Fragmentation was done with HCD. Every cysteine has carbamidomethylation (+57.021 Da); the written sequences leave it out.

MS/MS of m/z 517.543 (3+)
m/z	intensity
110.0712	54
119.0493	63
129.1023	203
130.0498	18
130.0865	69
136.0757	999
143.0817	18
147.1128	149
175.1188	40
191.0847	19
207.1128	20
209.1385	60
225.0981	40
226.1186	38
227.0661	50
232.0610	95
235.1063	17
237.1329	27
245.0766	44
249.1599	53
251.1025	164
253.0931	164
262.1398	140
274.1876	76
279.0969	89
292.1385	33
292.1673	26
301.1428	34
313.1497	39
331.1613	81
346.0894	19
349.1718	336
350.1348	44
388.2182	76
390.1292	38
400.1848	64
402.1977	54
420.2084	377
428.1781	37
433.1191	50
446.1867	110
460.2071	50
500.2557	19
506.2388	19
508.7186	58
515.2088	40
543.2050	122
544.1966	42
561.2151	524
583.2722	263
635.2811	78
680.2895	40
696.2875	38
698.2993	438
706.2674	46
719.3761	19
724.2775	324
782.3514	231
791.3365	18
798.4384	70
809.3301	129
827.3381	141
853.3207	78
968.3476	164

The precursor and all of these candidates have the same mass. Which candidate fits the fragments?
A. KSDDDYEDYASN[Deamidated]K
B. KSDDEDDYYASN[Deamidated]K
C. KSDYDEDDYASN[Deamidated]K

A.

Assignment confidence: very strong, 99%
Assigned peaks: [(147.1128, "y(1)"), (262.1398, "y(2)"), (349.1718, "y(3)"), (420.2084, "y(4)"), (583.2722, "y(5)"), (292.1385, "y(5) 2+"), (698.2993, "y(6)"), (827.3381, "y(7)"), (331.1613, "b(3)"), (446.1867, "b(4)"), (561.2151, "b(5)"), (724.2775, "b(6)"), (853.3207, "b(7)"), (968.3476, "b(8)"), (129.1023, "y(1)-H2O"), (130.0865, "y(1)-NH3"), (402.1977, "y(4)-H2O"), (680.2895, "y(6)-H2O"), (809.3301, "y(7)-H2O"), (313.1497, "b(3)-H2O"), (428.1781, "b(4)-H2O"), (543.2050, "b(5)-H2O"), (706.2674, "b(6)-H2O"), (696.2875, "a(6)"), (207.1128, "internal-YA-CO"), (227.0661, "internal-ED-H2O"), (235.1063, "internal-YA"), (245.0766, "internal-ED"), (251.1025, "internal-DY-CO"), (279.0969, "internal-DY"), (346.0894, "internal-DDD"), (350.1348, "internal-DYA"), (433.1191, "internal-SDDD"), (136.0757, "immonium Y")]